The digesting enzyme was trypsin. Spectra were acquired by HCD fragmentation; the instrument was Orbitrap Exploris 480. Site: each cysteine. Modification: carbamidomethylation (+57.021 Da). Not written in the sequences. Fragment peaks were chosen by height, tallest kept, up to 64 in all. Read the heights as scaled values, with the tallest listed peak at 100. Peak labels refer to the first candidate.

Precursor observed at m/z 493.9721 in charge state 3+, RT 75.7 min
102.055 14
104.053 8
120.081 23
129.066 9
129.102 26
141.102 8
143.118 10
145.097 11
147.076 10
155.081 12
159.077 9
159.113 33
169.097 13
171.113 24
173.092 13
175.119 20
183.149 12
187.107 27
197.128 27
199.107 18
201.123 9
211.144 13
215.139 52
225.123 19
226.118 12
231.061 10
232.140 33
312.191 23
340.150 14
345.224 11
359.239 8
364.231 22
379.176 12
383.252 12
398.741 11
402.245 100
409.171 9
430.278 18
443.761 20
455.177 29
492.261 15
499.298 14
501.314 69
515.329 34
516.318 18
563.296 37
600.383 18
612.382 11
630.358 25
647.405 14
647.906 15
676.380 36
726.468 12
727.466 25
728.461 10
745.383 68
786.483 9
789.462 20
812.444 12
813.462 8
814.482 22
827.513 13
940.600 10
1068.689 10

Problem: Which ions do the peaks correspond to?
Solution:
mz,ion
501.314,y5
159.113,a2
187.107,b2
175.119,y1
600.383,y6
430.278,y4
647.906,y12^2+ M+1
647.405,y12^2+
827.513,y8
169.097,b2-H2O
940.600,y9
1068.689,y10
359.239,y3

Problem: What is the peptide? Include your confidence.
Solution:
1. VSPQKLNLVAAAIR (99%)
Apparently also in the isolation window: ELDDLGIGR/2 at m/z 494.26, with y2 232.140, y3 345.224, y4 402.245, y5 515.329, y6 630.358, y7 745.383